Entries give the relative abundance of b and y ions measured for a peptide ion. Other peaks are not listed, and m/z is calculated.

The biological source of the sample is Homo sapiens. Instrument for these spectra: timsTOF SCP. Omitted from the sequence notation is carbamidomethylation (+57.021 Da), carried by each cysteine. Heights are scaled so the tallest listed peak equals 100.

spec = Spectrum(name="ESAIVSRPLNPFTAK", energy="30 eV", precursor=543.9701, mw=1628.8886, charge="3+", mz_array=[288.119, 319.198, 401.203, 563.319, 565.819, 615.354, 671.896, 677.362, 707.414, 743.405, 750.930, 887.499, 1043.600], intensity_array=[67, 31, 31, 30, 88, 100, 58, 40, 53, 28, 37, 42, 31], assignment=["b3", "y3", "b4", "y5", "y10++", "y11++", "y12++", "y6", "y13++", "b7", "y14++", "y8", "y9"])

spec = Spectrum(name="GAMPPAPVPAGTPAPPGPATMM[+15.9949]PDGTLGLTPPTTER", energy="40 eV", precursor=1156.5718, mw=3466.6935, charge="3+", mz_array=[304.162, 405.209, 525.249, 603.310, 700.362, 721.370, 727.878, 801.396, 801.410, 866.916, 889.460, 914.494, 971.516, 1047.529, 1127.048, 1215.619, 1325.646, 1374.173, 1454.749], intensity_array=[53, 52, 62, 46, 78, 100, 35, 56, 67, 49, 36, 36, 30, 26, 62, 19, 51, 61, 31], assignment=["y2", "y3", "b6", "y5", "y6", "b8", "y14++", "y15++", "y7", "y16++", "b10", "y8", "y9", "b12", "y22++", "b14", "y27++", "y28++", "y14"])

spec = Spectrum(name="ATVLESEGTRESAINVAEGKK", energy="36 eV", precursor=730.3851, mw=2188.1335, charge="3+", mz_array=[272.160, 332.229, 373.214, 385.245, 461.272, 514.287, 532.309, 587.291, 630.807, 631.377, 651.362, 701.886, 722.868, 730.362, 730.397, 745.420, 794.918, 829.423, 838.434, 858.504, 902.955, 929.541, 959.497, 1009.032, 1016.573, 1059.556, 1173.575], intensity_array=[11, 17, 26, 18, 28, 28, 33, 21, 23, 25, 15, 20, 25, 16, 28, 25, 26, 4, 23, 20, 20, 26, 100, 38, 16, 22, 19], assignment=["b3", "y3", "y7++", "b4", "y4", "b5", "y5", "b11++", "b12++", "y6", "y12++", "y13++", "b14++", "b7", "y14++", "y7", "y15++", "b16++", "y16++", "y8", "y17++", "y9", "y18++", "y19++", "y10", "y20++", "b11"])

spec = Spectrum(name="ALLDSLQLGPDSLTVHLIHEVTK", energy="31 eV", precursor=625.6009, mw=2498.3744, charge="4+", mz_array=[298.213, 413.239, 476.271, 500.271, 538.317, 613.330, 613.356, 688.898, 726.414, 741.414, 746.412, 794.938, 823.449, 839.499, 879.991, 976.557, 1075.626], intensity_array=[45, 20, 36, 33, 45, 20, 25, 41, 38, 31, 100, 43, 63, 20, 44, 33, 18], assignment=["b3", "b4", "y4", "b5", "y9++", "y5", "b6", "y12++", "y6", "b7", "y13++", "y14++", "y15++", "y7", "y16++", "y8", "y9"])